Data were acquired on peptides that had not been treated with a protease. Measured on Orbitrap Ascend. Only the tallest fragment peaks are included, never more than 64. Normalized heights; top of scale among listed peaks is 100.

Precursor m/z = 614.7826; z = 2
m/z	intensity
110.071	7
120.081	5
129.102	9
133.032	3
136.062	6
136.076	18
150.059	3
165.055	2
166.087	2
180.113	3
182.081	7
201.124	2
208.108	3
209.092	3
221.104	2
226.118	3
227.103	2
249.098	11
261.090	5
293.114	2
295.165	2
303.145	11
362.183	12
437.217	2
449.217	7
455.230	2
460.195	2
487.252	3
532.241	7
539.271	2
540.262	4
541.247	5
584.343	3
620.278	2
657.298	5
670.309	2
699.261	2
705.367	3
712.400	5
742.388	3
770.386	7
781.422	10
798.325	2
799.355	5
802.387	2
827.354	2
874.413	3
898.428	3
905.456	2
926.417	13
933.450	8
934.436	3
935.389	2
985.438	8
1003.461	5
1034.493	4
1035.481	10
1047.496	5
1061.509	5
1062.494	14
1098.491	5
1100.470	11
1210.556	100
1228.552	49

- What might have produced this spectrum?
  KDWEMHVHF, high

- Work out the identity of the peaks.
  precursor at 1228.552; b7 at 926.417; y8 at 1100.470; y2 at 303.145; y7 at 985.438; b8++ at 532.241; Imm-H at 110.071; b4-H2O at 541.247; y6 at 799.355; Imm-F at 120.081; a7 at 898.428; b2-H2O at 226.118; b6 at 827.354; b2-NH3 at 227.103; y5 at 670.309; y1 at 166.087; y4 at 539.271

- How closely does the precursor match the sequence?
  Computed m/z 614.7820, giving +0.9 ppm error.

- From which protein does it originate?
  Vesicular integral-membrane protein VIP36 (LMAN2, Q12907), residues 110 to 118.

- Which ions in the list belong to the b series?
  b6, b7 and b8.